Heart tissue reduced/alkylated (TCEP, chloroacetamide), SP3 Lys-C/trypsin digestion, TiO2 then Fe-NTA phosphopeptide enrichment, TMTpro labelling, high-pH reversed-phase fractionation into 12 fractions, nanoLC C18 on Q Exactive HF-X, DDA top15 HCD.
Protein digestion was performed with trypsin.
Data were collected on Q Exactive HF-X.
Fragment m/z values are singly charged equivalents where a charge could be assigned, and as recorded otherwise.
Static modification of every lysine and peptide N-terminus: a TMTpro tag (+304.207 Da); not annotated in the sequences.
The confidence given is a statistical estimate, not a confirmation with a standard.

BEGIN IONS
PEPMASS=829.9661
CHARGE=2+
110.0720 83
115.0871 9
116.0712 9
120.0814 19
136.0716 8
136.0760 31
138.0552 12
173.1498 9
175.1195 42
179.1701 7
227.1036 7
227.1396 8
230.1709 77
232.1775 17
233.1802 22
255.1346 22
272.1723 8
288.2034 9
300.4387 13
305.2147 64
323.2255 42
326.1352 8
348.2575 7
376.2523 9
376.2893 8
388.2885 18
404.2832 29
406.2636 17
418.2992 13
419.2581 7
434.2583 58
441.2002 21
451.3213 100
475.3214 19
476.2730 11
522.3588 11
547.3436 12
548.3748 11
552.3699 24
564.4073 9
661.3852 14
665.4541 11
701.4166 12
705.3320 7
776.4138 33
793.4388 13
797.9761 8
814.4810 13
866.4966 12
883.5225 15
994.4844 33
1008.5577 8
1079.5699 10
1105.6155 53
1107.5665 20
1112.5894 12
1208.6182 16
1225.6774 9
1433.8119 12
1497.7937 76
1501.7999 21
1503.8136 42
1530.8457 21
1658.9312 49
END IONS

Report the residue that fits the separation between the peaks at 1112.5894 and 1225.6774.
Gap of 113.0880 observed, consistent with residue mass 113.0841 for leucine or isoleucine (L/I).

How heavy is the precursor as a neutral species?
M = (m/z − 1.00728) × 2 = 1657.918 Da.

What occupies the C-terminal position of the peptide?
Residue: lysine (K).

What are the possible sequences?
* ELNDW(diox)LTK - 90%

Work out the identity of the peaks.
y(1) 451.32; whole tag 305.21; b(1) 434.26; prec 1658.93; b(5) 994.48; b(4) 776.41; y(2) 552.37; b(6) 1107.57; a(1) 406.26; b(7) 1208.62; y(4) 883.52; b(3) 661.39; y(4)-NH3 866.50; b(2) 547.34; y(6) 1112.59; y(3) 665.45; a(6) 1079.57; y(7) 1225.68

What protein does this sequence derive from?
Dystrophin (DMD, P11532), residues 459 to 466.